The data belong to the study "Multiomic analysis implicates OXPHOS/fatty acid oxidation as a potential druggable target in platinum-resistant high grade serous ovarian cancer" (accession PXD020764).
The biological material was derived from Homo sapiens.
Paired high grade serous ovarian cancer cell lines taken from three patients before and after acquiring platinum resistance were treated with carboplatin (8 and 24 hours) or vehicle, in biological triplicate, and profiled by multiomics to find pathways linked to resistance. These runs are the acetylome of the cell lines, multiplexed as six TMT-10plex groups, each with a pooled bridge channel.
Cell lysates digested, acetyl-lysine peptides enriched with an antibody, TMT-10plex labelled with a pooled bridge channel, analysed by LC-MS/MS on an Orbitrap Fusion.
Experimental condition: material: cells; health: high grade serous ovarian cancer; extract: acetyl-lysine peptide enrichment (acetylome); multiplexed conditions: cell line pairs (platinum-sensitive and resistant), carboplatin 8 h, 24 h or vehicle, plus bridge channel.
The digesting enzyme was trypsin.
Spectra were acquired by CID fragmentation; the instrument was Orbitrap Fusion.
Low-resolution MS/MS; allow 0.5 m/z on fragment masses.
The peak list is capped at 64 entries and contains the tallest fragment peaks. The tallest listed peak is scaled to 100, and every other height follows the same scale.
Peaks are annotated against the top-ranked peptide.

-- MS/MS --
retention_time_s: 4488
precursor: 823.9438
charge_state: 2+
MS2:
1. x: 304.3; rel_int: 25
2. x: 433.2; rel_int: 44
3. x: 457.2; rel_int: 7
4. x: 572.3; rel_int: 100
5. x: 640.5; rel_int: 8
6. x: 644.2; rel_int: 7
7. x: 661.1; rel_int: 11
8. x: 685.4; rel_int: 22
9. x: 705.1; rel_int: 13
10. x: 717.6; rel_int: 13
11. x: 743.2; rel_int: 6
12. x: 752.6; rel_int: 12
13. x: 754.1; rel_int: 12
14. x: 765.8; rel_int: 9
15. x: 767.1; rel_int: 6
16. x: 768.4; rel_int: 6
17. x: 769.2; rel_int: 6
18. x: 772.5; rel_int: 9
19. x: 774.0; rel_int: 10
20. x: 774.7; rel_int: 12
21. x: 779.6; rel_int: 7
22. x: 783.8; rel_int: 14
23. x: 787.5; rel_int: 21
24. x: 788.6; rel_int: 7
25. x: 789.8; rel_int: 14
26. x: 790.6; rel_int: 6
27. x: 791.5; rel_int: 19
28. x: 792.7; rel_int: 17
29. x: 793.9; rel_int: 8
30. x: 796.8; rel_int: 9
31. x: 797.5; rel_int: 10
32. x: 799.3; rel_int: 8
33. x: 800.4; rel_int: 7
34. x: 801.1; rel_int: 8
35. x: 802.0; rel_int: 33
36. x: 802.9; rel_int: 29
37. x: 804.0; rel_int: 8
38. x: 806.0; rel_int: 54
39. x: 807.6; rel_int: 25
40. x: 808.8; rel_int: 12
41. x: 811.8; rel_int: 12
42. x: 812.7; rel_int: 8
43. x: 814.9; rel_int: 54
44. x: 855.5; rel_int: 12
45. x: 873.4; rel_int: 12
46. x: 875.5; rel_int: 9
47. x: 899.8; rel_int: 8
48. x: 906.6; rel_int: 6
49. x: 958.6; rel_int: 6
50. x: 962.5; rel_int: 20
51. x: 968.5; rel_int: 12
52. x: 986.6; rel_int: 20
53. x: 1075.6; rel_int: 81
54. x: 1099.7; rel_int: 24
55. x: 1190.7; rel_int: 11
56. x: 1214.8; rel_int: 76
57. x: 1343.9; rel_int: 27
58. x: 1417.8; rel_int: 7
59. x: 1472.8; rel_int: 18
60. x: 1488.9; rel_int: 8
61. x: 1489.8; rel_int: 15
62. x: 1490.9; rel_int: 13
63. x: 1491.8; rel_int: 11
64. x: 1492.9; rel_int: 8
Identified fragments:
304.3	y2
433.2	y3
457.2	b2
572.3	b3
644.2	y5-NH3
685.4	b4
772.5	b5
774.7	y6
814.9	prec-H2O²⁺
855.5	b6-H2O
873.4	b6
875.5	y7
958.6	a7
962.5	y8
968.5	b7-H2O
986.6	b7
1075.6	y9
1099.7	b8
1190.7	y10
1214.8	b9
1343.9	b10
1472.8	b11
Leading candidate: [+229.1629]-GK[+42.0106]DISTILDEER
Probability: 0.99
Molecular formula: C67[13C]4H120N17[15N]O26; Calculated monoisotopic mass: 1645.8726 Da; Precursor error: +0.3 ppm; Explained intensity: 54%; Bonds covered: 10 of 11; Protein's organism: Homo sapiens